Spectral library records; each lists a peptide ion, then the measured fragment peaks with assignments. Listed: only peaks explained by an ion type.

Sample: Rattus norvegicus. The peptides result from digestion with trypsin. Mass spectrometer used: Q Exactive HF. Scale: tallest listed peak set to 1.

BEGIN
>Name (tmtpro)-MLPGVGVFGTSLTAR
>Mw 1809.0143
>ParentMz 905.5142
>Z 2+
m/z (Th)  rel_int  annotation
120.081  0.05  imm(F)
175.119  0.07  y_1+
246.156  0.01  y_2+
305.214  0.07  intact tag
311.171  0.01  int(PGVG)
408.260  0.09  a_1+
410.239  0.01  int(PGVGV)
436.255  0.44  b_1+
521.344  0.07  a_2+
547.319  0.01  y_5+
549.339  0.32  b_2+
557.307  0.01  int(PGVGVF)
703.414  0.04  b_4+
705.389  0.04  y_7+
774.484  0.03  a_5+
802.481  0.05  b_5+
852.457  0.06  y_8+
859.503  0.06  b_6+
951.528  0.02  y_9+
958.572  0.05  b_7+
1008.547  0.13  y_10+
1107.615  0.03  y_11+
1164.637  0.06  y_12+
1243.680  0.03  y_13-H2O+
1244.665  0.06  y_13-NH3+
1261.690  0.86  y_13+
1374.774  0.21  y_14+
1810.020  1.00  parent+
END
Conf.: 0.99

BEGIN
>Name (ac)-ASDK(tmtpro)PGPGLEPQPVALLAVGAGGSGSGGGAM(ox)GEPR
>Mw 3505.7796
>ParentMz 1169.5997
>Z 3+
m/z (Th)  rel_int  annotation
169.133  0.06  int(PV-CO)
197.128  0.05  int(PV)
226.118  0.16  int(PQ)
268.165  0.16  int(PGL)
272.172  0.26  y_2+
381.249  0.09  int(PVAL)
422.240  0.13  int(PQPV)
458.236  0.04  y_4+
493.277  0.12  int(PQPVA)
494.333  0.04  int(PVALL)
551.282  0.12  int(PGPGLE)
565.370  0.04  int(PVALLA)
606.361  0.09  int(PQPVAL)
622.320  0.03  int(PGLEPQ)
748.416  0.68  b_4+
783.374  0.05  y_9-CH4SO+
847.372  0.07  y_9+
902.489  0.12  b_6+
927.427  0.08  y_11-CH4SO+
934.404  0.03  y_10+
991.425  0.09  y_11+
1014.460  0.05  y_12-CH4SO+
1056.563  0.06  b_8+
1071.480  0.10  y_13-CH4SO+
1078.458  0.05  y_12+
1128.503  0.21  y_14-CH4SO+
1135.479  0.10  y_13+
1192.500  0.21  y_14+
1199.539  0.10  y_15-CH4SO+
1256.561  0.34  y_16-CH4SO+
1263.538  0.10  y_15+
1270.702  0.05  a_10+
1280.679  0.06  b_10-H2O+
1298.691  1.00  b_10+
1320.559  0.31  y_16+
1355.630  0.11  y_17-CH4SO+
1419.627  0.11  y_17+
1426.667  0.11  y_18-CH4SO+
1490.665  0.10  y_18+
1495.808  0.03  a_12+
1505.792  0.06  b_12-H2O+
1523.802  0.37  b_12+
1539.750  0.05  y_19-CH4SO+
1603.747  0.04  y_19+
1620.853  0.04  b_13+
1719.922  0.06  b_14+
1790.962  0.07  b_15+
1904.044  0.03  b_16+
END
Conf.: 0.99

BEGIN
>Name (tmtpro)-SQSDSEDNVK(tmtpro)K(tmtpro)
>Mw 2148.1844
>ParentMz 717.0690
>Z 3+
m/z (Th)  rel_int  annotation
305.214  0.46  intact tag
392.246  0.26  b_1+
451.320  0.75  y_1+
520.305  0.21  b_2+
722.364  0.83  b_4+
883.621  0.50  y_2+
938.438  0.24  b_6+
982.690  0.18  y_3+
1053.465  1.00  b_7+
1096.733  0.97  y_4+
1167.508  0.45  b_8+
1211.759  0.26  y_5+
1266.577  0.33  b_9+
1427.835  0.66  y_7+
1629.892  0.24  y_9+
1698.877  0.54  b_10+
1757.951  0.17  y_10+
END
Conf.: 0.99